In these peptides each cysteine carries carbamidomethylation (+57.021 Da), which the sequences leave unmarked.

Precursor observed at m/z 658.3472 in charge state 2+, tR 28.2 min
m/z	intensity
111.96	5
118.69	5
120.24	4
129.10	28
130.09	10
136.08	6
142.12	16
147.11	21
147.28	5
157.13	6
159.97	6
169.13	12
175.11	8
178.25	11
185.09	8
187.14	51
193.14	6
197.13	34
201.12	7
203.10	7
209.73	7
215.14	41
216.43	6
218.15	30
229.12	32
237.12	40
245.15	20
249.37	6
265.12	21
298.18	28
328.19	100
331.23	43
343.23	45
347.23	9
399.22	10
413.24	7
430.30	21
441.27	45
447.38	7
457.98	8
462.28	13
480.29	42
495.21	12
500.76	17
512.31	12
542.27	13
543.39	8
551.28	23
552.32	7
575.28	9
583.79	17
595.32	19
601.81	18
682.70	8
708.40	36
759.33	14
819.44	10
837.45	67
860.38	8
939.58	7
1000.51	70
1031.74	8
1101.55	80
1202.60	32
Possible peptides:
  ITTYELDHPVK, probability 99%
PTMs: none
Theoretical neutral mass: 1314.6820 Da
Precursor mass error: -1.6 ppm
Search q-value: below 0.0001
Assignments:
111.96	5	none
118.69	5	none
120.24	4	none
129.10	28	y(1)-H2O
130.09	10	y(1)-NH3
136.08	6	immonium Y
142.12	16	none
147.11	21	y(1)
147.28	5	none
157.13	6	none
159.97	6	none
169.13	12	none
175.11	8	int(TT-CO)
178.25	11	none
185.09	8	int(TT-H2O)
187.14	51	a(2)
193.14	6	none
197.13	34	b(2)-H2O
201.12	7	int(LD-CO)
203.10	7	int(TT)
209.73	7	none
215.14	41	b(2)
216.43	6	none
218.15	30	none
229.12	32	int(LD)
237.12	40	int(TY-CO)
245.15	20	none
249.37	6	none
265.12	21	int(TY)
298.18	28	b(3)-H2O
328.19	100	none
331.23	43	none
343.23	45	y(3)
347.23	9	none
399.22	10	none
413.24	7	none
430.30	21	none
441.27	45	none
447.38	7	none
457.98	8	none
462.28	13	y(4)-H2O
480.29	42	y(4)
495.21	12	none
500.76	17	y(8)++
512.31	12	none
542.27	13	y(9)-H2O++
543.39	8	none
551.28	23	y(9)++
552.32	7	none
575.28	9	none
583.79	17	none
595.32	19	y(5)
601.81	18	y(10)++
682.70	8	none
708.40	36	y(6)
759.33	14	none
819.44	10	y(7)-H2O
837.45	67	y(7)
860.38	8	none
939.58	7	none
1000.51	70	y(8)
1031.74	8	none
1101.55	80	y(9)
1202.60	32	y(10)

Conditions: Derived from Prevotella intermedia ATCC 25611 = DSM 20706. Sample conditions: strain: ATCC 25611. The peptides result from digestion with trypsin. MS/MS acquired on Orbitrap Fusion Lumos.